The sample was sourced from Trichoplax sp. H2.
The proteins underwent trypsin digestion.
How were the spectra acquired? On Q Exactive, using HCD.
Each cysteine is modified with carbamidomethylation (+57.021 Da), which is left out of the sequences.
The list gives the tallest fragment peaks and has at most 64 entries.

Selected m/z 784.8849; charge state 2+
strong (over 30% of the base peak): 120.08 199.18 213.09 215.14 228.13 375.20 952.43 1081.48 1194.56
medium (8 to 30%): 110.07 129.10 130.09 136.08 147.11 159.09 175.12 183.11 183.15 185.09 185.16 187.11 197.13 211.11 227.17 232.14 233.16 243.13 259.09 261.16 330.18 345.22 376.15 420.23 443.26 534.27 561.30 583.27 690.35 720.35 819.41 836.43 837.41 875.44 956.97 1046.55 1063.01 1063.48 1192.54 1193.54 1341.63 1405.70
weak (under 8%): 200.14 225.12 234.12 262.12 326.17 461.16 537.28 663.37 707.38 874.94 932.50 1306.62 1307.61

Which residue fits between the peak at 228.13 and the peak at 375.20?
The step is 147.07; phenylalanine (F) has residue mass 147.07 and matches it.

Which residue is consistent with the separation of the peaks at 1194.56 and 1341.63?
The gap equals 147.07 and corresponds to phenylalanine (F), which has a residue mass of 147.07.

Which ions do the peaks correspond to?
120.08 [imm(F)] | 175.12 [y1] | 200.14 [a2] | 211.11 [b2-NH3] | 215.14 [internal LE-CO] | 225.12 [internal LE-H2O] | 228.13 [b2] | 232.14 [y2] | 233.16 [internal FL-CO] | 234.12 [internal NF-CO] | 243.13 [internal LE] | 261.16 [internal FL] | 262.12 [internal NF] | 345.22 [y3] | 375.20 [b3] | 561.30 [y5] | 690.35 [y6] | 837.41 [y7] | 952.43 [y8] | 1081.48 [y9] | 1194.56 [y10] | 1341.63 [y11]

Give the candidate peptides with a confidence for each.
LNFLEDFETDIGR
Certainty: 99%
Likely co-fragmented peptide: ILPDYPYRDDGLLVWNCIK, 3+, precursor 784.07. Ions: 147.11 [y1] | 227.17 [b2] | 420.23 [y3] | 534.27 [y4] | 720.35 [y5] | 819.41 [y6] | 932.50 [y7]